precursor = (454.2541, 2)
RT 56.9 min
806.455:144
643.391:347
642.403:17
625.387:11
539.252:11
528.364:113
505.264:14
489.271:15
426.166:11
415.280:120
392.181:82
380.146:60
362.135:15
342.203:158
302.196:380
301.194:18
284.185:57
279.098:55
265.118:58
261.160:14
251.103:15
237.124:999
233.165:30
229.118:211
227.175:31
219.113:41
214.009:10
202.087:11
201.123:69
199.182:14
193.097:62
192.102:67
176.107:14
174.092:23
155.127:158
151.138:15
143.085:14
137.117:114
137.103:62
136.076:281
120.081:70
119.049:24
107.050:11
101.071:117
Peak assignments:
m/z 237.124: a_2
m/z 302.196: y_2
m/z 643.391: y_5
m/z 136.076: immonium Y
m/z 229.118: internal DL
m/z 155.127: y_1
m/z 342.203: internal DLL
m/z 806.455: y_6
m/z 415.280: y_3
m/z 137.117: y_1-H2O
m/z 528.364: y_4
m/z 392.181: internal YDL
m/z 120.081: immonium F
m/z 201.123: internal DL-CO
m/z 380.146: b_3
m/z 265.118: b_2
m/z 284.185: y_2-H2O
m/z 279.098: internal YD
m/z 227.175: internal LL
m/z 233.165: internal LF-CO
m/z 362.135: b_3-H2O
m/z 251.103: internal YD-CO
m/z 489.271: internal DLLF
m/z 261.160: internal LF
m/z 199.182: internal LL-CO
m/z 505.264: internal YDLL
m/z 625.387: y_5-H2O
Possible sequences:
1. TYDLLFK[Label:13C(6)15N(2)], 99%
Mods: a heavy SILAC label on K7 | Formula: C38[13C]6H66N6[15N]2O12 | Error: -0.6 ppm | Explained intensity: 87% | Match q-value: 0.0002 | Stretches of unproven order: none

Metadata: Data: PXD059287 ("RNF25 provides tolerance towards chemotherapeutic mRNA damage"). This one is from Homo sapiens. The proteins underwent trypsin digestion. Mass spectrometer Q Exactive Plus, fragmentation HCD.